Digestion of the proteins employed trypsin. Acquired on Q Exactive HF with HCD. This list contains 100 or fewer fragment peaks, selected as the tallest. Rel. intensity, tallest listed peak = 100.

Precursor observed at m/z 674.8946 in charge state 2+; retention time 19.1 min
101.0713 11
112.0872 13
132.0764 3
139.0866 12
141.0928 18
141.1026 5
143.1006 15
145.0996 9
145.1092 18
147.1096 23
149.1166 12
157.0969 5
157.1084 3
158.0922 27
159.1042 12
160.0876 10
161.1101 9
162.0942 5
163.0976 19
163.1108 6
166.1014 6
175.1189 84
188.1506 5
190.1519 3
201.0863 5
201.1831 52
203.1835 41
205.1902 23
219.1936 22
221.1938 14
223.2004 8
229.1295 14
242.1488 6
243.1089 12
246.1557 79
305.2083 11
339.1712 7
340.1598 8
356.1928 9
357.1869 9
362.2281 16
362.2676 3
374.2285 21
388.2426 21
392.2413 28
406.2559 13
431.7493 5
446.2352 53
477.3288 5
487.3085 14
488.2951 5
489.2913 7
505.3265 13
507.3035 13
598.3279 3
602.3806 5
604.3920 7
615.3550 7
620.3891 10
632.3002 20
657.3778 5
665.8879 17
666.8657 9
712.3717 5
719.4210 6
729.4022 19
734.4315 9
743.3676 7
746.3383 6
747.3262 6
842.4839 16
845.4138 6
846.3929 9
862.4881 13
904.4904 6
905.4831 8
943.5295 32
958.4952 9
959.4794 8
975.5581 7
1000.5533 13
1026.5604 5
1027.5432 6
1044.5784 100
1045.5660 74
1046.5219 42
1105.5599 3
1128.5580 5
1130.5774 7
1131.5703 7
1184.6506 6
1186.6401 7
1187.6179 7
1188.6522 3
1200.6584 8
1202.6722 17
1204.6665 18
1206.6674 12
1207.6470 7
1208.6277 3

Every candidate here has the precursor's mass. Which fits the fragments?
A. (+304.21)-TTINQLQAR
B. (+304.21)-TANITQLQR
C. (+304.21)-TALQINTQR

Answer: A
How many b and y ions match? 11 for A, 3 for B and 3 for C.

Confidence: very strong, 99%
Peak assignments:
ion	m/z
Q immonium	101.0713
R-NH3 immonium	112.0872
y1-H2O	157.1084
y1-NH3	158.0922
y1	175.1189
y2-NH3	229.1295
y2	246.1557
INQ internal	356.1928
y3-NH3	357.1869
b1	406.2559
b2-H2O	489.2913
b2	507.3035
y5-NH3	598.3279
b3-H2O	602.3806
y5	615.3550
b3	620.3891
p-H2O²⁺	665.8879
y6-NH3	712.3717
y6	729.4022
b4	734.4315
y7	842.4839
b5	862.4881
y8	943.5295